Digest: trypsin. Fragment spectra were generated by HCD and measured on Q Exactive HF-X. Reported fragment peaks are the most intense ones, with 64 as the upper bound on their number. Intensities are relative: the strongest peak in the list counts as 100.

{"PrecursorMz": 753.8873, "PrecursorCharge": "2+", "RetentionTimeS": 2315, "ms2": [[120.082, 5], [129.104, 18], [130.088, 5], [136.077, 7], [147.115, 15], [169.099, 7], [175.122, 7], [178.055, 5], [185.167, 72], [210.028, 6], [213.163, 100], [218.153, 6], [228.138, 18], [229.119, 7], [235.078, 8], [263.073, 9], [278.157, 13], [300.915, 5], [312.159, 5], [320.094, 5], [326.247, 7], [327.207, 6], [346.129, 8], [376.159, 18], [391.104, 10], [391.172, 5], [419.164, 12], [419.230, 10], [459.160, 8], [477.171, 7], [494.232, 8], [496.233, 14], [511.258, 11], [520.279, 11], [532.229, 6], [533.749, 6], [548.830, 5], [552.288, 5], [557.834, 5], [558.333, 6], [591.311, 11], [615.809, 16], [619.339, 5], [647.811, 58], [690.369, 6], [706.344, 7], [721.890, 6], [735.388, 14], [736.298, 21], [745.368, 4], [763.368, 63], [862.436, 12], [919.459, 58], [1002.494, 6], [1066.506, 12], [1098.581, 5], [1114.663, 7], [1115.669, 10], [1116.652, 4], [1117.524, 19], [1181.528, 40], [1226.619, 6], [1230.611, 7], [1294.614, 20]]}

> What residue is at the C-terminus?
The residue is lysine (K).

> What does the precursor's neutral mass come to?
The expression (m/z − 1.00728) × 2 evaluates to 1505.760 Da.

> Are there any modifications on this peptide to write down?
Yes, it carries deamidation on N4 and oxidation on M5.

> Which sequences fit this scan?
1. IVIN(+0.98)M(+15.99)GVGDATSNAK, probability 99%

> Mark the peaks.
129.104,y1-H2O
130.088,y1-NH3
147.115,y1
185.167,a2
213.163,b2
218.153,y2
235.078,internal-N(+0.98)M(+15.99)-CO
263.073,internal-N(+0.98)M(+15.99)
320.094,internal-N(+0.98)M(+15.99)G
326.247,b3
376.159,internal-IN(+0.98)M(+15.99)
419.164,internal-N(+0.98)M(+15.99)GV
419.230,y4
520.279,y5
533.749,y11^2
591.311,y6
615.809,y13-CH4SO^2
647.811,y13^2
706.344,y7
721.890,precursor-CH4SO^2
745.368,precursor-NH3^2
763.368,y8
862.436,y9
919.459,y10
1002.494,y11-CH4SO
1066.506,y11
1117.524,y12-CH4SO
1181.528,y12
1230.611,y13-CH4SO
1294.614,y13

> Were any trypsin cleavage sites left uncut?
No, none.

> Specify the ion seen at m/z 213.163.
The peak at m/z 213.163 is the ion b2, which here means the first 2 residues (IV), charge 1+.

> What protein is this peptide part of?
Large ribosomal subunit protein uL5 (rplE, A0A1D2KUG4, Brochothrix thermosphacta), residues 34 to 48.